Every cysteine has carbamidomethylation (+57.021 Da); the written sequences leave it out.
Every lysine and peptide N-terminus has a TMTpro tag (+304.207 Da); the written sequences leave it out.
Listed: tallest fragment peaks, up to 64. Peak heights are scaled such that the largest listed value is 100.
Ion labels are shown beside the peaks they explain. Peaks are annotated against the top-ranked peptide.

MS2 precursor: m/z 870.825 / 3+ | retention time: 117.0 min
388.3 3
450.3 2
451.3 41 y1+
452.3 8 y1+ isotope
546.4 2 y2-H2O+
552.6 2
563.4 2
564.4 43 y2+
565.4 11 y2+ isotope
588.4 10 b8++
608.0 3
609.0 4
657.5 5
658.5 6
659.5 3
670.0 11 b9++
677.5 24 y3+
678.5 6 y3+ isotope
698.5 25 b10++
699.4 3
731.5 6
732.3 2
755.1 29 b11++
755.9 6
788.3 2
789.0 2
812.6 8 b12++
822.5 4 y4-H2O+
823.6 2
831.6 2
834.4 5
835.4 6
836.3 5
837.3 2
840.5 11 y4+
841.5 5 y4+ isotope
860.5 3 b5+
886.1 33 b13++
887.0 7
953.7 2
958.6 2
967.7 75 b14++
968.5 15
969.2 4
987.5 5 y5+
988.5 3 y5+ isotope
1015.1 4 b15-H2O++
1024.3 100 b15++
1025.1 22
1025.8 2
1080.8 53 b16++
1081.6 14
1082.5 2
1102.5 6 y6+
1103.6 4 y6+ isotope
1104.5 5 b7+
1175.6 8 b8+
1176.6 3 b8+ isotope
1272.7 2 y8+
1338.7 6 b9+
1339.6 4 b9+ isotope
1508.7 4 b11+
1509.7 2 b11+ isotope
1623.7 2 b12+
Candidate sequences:
1. TLDLIDEAYGLDFYILK | firm
PTMs: only the fixed ones; Chemical formula: C111[13C]14H194N20[15N]4O35; Monoisotopic mass: 2609.4490 Da; Share of listed intensity explained: 80%; Bond coverage: 11 of 16; Organism: Homo sapiens; Residues whose order the peaks leave open: T1-I5, D6-E7

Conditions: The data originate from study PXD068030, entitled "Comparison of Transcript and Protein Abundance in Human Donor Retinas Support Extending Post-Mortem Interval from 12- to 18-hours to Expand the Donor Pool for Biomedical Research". The sample was sourced from Homo sapiens. Sample conditions: material: retina (macular punch inferior to fovea); mixed in multiplex: post-mortem interval 12 h and 18 h, 7 donors; fraction: high pH fraction 30% acetonitrile. Proteolysis: trypsin. Fragmentation by CID; spectra measured on Orbitrap Eclipse. Expect fragment mass errors of up to 0.5 m/z.